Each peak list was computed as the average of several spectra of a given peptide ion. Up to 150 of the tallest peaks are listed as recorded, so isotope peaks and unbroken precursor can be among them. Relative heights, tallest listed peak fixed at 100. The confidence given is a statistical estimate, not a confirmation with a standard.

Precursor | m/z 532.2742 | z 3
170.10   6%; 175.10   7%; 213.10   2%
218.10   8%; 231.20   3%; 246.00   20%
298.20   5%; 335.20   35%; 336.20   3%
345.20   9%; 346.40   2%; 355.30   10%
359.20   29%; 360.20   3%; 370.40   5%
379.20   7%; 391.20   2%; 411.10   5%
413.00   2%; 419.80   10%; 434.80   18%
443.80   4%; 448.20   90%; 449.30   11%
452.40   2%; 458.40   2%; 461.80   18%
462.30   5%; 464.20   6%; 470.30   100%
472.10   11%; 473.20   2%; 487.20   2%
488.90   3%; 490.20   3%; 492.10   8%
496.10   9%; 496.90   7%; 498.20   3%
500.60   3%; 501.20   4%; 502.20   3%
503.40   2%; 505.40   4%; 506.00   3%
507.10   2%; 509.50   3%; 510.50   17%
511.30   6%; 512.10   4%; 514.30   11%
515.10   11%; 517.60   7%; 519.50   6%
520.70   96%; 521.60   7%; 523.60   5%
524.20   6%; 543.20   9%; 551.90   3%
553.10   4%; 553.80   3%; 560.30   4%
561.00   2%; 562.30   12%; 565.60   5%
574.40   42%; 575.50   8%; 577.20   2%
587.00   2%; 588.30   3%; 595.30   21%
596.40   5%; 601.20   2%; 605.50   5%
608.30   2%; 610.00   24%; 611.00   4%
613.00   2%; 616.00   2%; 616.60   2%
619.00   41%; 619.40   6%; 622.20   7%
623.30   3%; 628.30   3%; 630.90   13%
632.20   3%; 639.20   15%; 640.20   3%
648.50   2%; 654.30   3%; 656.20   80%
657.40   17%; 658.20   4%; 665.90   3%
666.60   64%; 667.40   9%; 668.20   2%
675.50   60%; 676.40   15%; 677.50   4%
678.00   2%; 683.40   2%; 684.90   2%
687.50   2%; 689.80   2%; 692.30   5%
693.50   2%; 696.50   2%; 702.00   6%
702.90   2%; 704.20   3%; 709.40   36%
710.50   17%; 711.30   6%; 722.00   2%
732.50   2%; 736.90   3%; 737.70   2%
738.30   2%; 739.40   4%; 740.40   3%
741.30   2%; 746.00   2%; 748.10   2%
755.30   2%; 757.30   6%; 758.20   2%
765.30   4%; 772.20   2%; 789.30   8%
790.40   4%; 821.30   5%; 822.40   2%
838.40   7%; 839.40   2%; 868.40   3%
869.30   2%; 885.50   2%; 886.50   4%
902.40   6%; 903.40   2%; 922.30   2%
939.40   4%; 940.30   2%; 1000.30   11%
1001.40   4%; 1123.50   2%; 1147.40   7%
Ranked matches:
* NMIIALTENFLC[Carbamidomethyl]R 0.99
Residues whose order the peaks leave open: N1-M2
Annotation: 175.10 y(1); 218.10 a(2); 246.00 b(2); 335.20 y(2); 355.30 y(5)++; 359.20 b(3); 360.20 b(3) 13C; 419.80 y(6)++; 434.80 b(8)-H2O++; 448.20 y(3); 449.30 y(3) 13C; 470.30 y(7)++; 472.10 b(4); 473.20 b(4) 13C; 543.20 b(5); 562.30 y(9)++; 574.40 b(10)++; 595.30 y(4); 596.40 y(4) 13C; 610.00 y(10)-H2O++; 619.00 y(10)++; 630.90 b(11)++; 656.20 b(6); 675.50 y(11)++; 709.40 y(5); 710.50 y(5) 13C; 838.40 y(6); 839.40 y(6) 13C; 886.50 b(8); 939.40 y(7); 940.30 y(7) 13C; 1000.30 b(9); 1001.40 b(9) 13C; 1123.50 y(9)

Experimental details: The sample was prepared from Rattus norvegicus. Fragmentation type: CID. MS2 resolution: low (0.5 m/z tolerance).